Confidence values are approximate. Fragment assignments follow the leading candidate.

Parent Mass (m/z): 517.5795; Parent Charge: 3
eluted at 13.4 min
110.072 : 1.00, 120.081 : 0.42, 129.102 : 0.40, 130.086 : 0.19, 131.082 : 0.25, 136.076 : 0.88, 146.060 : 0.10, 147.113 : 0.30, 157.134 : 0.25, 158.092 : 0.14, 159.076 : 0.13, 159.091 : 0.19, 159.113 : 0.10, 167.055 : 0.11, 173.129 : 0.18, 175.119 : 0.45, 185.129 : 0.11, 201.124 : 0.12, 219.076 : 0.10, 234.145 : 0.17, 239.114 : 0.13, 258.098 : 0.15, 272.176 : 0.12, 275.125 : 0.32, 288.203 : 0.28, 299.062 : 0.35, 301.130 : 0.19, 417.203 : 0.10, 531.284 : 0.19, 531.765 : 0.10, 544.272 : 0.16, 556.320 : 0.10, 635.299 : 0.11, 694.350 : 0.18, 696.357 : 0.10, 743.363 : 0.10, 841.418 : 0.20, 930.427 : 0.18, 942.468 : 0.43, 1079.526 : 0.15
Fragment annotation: 110.072 imm H, 131.082 a2+, 136.076 imm Y, 158.092 y1-NH3+, 159.076 b2+, 159.091 imm W, 175.119 y1+, 635.299 y5+, 930.427 y8+
Potential peptides: {"SAYWIASHTTEER": "60%"}

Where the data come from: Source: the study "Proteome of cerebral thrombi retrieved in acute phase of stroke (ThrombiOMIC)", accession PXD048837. Organism of origin: Homo sapiens. Experimental condition: material: cerebral thrombus; clinical group: acute ischemic stroke with large vessel occlusion; treatment: mechanical thrombectomy; extract: gel portion 130-40 kDa, in-gel tryptic digest. The peptides come from proteins digested with trypsin. Measured on Q Exactive (HCD).